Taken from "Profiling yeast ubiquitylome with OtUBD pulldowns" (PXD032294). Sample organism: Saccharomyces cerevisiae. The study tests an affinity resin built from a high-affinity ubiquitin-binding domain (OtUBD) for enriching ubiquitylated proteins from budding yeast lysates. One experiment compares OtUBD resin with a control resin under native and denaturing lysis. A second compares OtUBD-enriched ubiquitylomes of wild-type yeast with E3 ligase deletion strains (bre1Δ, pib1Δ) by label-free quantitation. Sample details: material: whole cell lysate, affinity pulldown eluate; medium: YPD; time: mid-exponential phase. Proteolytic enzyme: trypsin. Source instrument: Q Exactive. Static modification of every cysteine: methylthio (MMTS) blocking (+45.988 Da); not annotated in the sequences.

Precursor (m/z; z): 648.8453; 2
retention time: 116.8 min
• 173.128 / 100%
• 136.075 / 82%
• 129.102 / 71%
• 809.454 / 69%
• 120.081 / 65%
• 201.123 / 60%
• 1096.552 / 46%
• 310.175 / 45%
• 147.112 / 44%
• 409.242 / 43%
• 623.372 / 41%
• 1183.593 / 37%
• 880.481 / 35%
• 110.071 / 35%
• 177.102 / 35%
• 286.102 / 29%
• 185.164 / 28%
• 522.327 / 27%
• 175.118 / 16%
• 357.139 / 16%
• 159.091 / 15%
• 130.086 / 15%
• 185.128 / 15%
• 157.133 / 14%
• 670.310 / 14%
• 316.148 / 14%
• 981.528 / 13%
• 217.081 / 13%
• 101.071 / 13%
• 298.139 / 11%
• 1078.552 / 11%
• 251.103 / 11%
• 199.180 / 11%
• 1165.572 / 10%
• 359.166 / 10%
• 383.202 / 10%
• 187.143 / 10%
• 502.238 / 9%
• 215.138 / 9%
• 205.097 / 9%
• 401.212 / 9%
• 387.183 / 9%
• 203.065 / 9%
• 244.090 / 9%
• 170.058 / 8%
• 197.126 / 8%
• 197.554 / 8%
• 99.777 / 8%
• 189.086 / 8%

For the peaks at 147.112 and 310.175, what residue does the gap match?
The interval measures 163.063 and matches tyrosine (Y), residue mass 163.063.

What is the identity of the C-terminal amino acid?
K (lysine).

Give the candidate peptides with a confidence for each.
LSDTAWTIVYK
Est. probability: 99%

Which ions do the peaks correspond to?
129.102 → y1-H2O
130.086 → y1-NH3
136.075 → imm(Y)
147.112 → y1
159.091 → imm(W)
173.128 → a2
187.143 → internal TI-CO
189.086 → internal DT-CO
197.126 → internal TI-H2O
201.123 → b2
203.065 → internal SD
215.138 → internal TI
217.081 → internal DT
298.139 → b3-H2O
310.175 → y2
316.148 → b3
409.242 → y3
522.327 → y4
623.372 → y5
809.454 → y6
880.481 → y7
981.528 → y8
1078.552 → y9-H2O
1096.552 → y9
1165.572 → y10-H2O
1183.593 → y10

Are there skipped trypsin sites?
None.

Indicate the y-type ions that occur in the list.
y1, y2, y3, y4, y5, y6, y7, y8, y9 and y10.

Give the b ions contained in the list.
b2 and b3.

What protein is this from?
Clathrin coat assembly protein AP180B (YAP1802, P53309), residues 49 to 59.